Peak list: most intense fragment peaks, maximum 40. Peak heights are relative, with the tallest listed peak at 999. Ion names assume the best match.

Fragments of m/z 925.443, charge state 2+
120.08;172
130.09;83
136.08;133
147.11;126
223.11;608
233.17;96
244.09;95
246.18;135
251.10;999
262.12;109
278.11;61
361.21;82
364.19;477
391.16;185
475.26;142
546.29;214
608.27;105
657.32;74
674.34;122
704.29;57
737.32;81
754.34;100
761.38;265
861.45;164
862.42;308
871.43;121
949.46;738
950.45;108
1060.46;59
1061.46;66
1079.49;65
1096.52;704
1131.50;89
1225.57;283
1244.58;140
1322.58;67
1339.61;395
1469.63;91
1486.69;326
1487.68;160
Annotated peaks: y1 147.11, y2 246.18, y3 361.21, y4 475.26, y5 546.29, y6 674.34, y7 761.38, y8 862.42, y9 949.46, y10 1096.52, y11 1225.57, y12 1339.61, y13 1486.69, b2 251.10, b3 364.19, b6 754.34, y1-NH3 130.09, y6-NH3 657.32, y10-NH3 1079.49, y12-NH3 1322.58, b5-NH3 608.27, b6-NH3 737.32, a2 223.11, internal NE 244.09, internal FN 262.12, internal FNE 391.16, Imm-F 120.08, Imm-Y 136.08
Putative peptide: SYIFNEFSTSQANDVK - 90%
Intensity explained: 86% | Precursor neutral mass: 1848.871 Da | Cleavage: one end was not made by the enzyme | Residues whose order the peaks leave open: S1-Y2

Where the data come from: Digested with trypsin. The peptide ions were fragmented by HCD.